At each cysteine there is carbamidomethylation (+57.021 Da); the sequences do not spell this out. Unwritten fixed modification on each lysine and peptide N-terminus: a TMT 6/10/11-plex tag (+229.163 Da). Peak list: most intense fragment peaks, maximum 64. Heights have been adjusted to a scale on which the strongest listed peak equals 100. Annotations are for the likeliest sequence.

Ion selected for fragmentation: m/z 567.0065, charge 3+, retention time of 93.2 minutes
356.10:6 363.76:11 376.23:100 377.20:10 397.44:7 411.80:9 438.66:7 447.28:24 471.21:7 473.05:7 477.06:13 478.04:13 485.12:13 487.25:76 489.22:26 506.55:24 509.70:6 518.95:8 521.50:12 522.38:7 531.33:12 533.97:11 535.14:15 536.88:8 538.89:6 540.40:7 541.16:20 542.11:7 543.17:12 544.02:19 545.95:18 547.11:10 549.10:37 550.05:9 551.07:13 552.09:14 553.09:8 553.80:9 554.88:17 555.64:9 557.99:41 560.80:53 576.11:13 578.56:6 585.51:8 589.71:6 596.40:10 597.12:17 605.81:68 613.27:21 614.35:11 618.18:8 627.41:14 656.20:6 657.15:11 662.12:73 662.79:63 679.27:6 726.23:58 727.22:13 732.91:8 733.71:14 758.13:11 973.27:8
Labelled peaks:
376.23  y(1)
489.22  y(2)
618.18  y(3)
438.66  y(5)^2
973.27  y(6)
487.25  y(6)^2
544.02  y(7)^2
613.27  b(5)
726.23  b(6)
363.76  b(6)^2
477.06  b(8)^2
541.16  b(9)^2
605.81  b(10)^2
662.12  b(11)^2
471.21  y(2)-18
560.80  p-18^3
377.20  y(1) isotope
727.22  b(6) isotope
Leading candidate: AAAVALPEEELK
Confidence: very strong, 99%
Elemental formula: C71[13C]8H133N15[15N]2O23; Calculated monoisotopic mass: 1697.9969 Da; Precursor mass error: +0.4 ppm; Bond coverage: 7 of 11; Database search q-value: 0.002; Source protein: Rab3 GTPase-activating protein catalytic subunit (Rab3gap1, Q80UJ7); Taxon: Mus musculus; Precursor neutral mass: 1697.998 Da

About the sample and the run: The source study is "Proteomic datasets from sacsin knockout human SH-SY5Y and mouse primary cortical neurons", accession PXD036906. Source organism: Mus musculus. enzyme=trypsin. MS/MS fragmentation: CID. Expect fragment mass errors of up to 0.5 m/z.